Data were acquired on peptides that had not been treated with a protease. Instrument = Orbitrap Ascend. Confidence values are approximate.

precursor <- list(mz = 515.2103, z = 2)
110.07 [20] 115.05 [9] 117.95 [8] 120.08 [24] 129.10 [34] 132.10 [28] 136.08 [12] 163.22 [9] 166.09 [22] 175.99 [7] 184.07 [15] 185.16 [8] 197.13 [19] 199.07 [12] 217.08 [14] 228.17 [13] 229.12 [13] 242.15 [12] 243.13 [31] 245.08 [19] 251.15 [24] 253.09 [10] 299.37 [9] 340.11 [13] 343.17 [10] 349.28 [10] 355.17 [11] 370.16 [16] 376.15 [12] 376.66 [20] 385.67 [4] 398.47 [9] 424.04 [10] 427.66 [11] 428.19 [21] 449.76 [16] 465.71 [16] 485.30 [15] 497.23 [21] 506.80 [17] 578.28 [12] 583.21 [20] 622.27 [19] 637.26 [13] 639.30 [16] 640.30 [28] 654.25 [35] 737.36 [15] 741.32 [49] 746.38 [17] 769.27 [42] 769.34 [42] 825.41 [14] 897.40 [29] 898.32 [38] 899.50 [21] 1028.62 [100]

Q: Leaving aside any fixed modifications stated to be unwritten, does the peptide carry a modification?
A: No, nothing to report.

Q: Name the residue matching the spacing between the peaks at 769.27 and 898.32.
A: Observed difference: 129.05. Matching residue: glutamate (E). Residue mass: 129.04.

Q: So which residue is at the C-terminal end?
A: That is leucine or isoleucine (L/I).

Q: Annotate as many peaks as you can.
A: 132.10 = y1 +L, 253.09 = b2 +DH, 583.21 = b6, 654.25 = b7 +A, 769.27 = b8 +D, 898.32 = b9 +E, 243.13 = y2-H2O, 110.07 = Imm-H

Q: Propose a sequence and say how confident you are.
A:
* DHSDAGADEL, probability 98%